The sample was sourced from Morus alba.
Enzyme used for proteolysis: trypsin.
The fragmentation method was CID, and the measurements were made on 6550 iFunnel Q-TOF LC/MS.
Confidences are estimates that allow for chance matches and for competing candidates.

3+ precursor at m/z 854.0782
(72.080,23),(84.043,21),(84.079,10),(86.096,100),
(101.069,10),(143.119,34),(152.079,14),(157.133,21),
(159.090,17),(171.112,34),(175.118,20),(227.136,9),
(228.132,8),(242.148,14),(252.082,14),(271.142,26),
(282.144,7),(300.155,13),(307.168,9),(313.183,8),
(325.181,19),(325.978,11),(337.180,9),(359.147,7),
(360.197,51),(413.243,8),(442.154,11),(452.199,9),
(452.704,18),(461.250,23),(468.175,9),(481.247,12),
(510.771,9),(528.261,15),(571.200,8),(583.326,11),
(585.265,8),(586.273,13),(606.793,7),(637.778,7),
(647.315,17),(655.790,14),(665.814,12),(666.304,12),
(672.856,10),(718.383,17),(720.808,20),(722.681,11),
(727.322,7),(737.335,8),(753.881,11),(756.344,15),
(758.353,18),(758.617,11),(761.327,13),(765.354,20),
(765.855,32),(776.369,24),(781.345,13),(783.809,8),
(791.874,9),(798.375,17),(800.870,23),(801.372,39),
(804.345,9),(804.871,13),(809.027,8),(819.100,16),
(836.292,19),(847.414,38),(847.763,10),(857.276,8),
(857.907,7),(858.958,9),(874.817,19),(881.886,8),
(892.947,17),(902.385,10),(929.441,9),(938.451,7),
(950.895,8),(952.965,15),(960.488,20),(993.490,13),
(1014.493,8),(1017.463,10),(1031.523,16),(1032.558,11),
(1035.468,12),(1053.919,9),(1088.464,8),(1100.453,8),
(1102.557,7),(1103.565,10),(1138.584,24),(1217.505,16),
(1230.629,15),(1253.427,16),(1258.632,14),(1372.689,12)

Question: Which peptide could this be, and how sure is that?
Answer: AVELDTESDGAEIQAALAEWTGQR (confidence 99%)

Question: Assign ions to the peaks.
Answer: 72.080 imm V | 84.043 imm E-H2O | 86.096 imm L/I | 101.069 imm Q | 143.119 a2 | 159.090 imm W | 171.112 b2 | 175.118 y1 | 282.144 b3-H2O | 300.155 b3 | 313.183 internal IQA | 360.197 y3 | 413.243 b4 | 461.250 y4 | 528.261 b5 | 647.315 y5 | 758.353 b7 | 776.369 y6 | 847.414 y7 | 892.947 y17-H2O++ | 960.488 y8 | 1014.493 y9-NH3 | 1031.523 y9 | 1088.464 b11 | 1102.557 y10 | 1217.505 b12 | 1230.629 y11

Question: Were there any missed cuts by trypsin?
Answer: No missed sites.

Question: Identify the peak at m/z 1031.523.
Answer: You are looking at y9 at m/z 1031.523, which corresponds to the last 9 residues (ALAEWTGQR), charge 1+.